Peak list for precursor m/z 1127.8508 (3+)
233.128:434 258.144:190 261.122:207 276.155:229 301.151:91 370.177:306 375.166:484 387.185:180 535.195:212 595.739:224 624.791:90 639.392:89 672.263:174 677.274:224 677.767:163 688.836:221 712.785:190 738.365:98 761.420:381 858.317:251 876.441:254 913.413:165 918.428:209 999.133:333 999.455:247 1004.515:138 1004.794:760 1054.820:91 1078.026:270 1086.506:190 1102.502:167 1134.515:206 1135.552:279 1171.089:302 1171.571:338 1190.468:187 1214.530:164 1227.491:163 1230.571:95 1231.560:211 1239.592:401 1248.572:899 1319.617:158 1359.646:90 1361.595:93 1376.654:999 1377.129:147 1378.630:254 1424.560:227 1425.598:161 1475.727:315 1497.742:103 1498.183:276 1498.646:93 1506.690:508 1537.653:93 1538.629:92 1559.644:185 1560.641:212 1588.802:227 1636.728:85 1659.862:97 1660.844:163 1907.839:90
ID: C[+39.9949]IIPYNC[+57.0215]HADFGQYALVKNEEDRTVEEK (confidence 0.70)
Measured neutral mass: 3380.531 Da
Explained peaks:
233.128 434 internal PY-28
258.144 190 y2-18
261.122 207 internal PY
276.155 229 y2
301.151 91 ?
370.177 306 b3
375.166 484 internal PYN
387.185 180 y3-18
535.195 212 internal PYNC[+57.0215]
595.739 224 ?
624.791 90 y10^2
639.392 89 ?
672.263 174 ?
677.274 224 ?
677.767 163 ?
688.836 221 y11^2
712.785 190 ?
738.365 98 y12^2
761.420 381 y6
858.317 251 ?
876.441 254 y7
913.413 165 ?
918.428 209 ?
999.133 333 ?
999.455 247 ?
1004.515 138 y17^2
1004.794 760 y25^3
1054.820 91 ?
1078.026 270 y18^2
1086.506 190 ?
1102.502 167 ?
1134.515 206 y9
1135.552 279 y19^2
1171.089 302 y20^2
1171.571 338 ?
1190.468 187 ?
1214.530 164 ?
1227.491 163 b10
1230.571 95 y10-18
1231.560 211 y10-17
1239.592 401 y21^2
1248.572 899 y10
1319.617 158 y22^2
1359.646 90 y11-17
1361.595 93 ?
1376.654 999 y11
1377.129 147 ?
1378.630 254 ?
1424.560 227 ?
1425.598 161 ?
1475.727 315 y12
1497.742 103 ?
1498.183 276 y25-17^2
1498.646 93 ?
1506.690 508 y25^2
1537.653 93 ?
1538.629 92 ?
1559.644 185 b13
1560.641 212 b13 M+1
1588.802 227 y13
1636.728 85 ?
1659.862 97 y14
1660.844 163 ?
1907.839 90 ?

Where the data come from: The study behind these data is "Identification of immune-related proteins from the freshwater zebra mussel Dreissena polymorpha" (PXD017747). The sample was obtained from Dreissena polymorpha. Proteolysis: trypsin. Mass spectrometer: Q Exactive HF.